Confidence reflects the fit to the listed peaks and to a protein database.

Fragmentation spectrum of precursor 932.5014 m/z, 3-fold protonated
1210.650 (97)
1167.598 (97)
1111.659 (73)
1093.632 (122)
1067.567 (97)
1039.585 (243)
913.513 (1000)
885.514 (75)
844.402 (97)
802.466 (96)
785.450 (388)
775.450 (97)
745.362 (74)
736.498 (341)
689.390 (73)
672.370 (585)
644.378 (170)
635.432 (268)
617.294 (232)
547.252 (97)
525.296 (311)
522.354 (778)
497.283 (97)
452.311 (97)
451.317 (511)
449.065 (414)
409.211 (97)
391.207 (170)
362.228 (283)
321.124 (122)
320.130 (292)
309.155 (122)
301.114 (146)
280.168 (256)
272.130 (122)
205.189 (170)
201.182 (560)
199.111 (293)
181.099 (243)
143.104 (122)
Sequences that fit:
1) [+304.2054]-GYFIQPTVFGDVQDGMTIAK[+304.2054]	firm, 99%
Molecular formula: C114[13C]14H199N29[15N]2O36S
Share of listed intensity explained: 56%
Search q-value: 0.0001
Protein's organism: Homo sapiens
Interpreted peaks:
internal QDG	301.114
b1	362.228
y1	451.317
y2	522.354
b2	525.296
internal PTVFGD	617.294
y3	635.432
a3	644.378
b3	672.370
y4	736.498
b4	785.450
a5	885.514
b5	913.513
y7	1039.585

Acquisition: Source organism: Homo sapiens. The sample: strain: Calu-3; material: cells. The proteins had been digested by trypsin. Acquisition was done on TripleTOF 5600.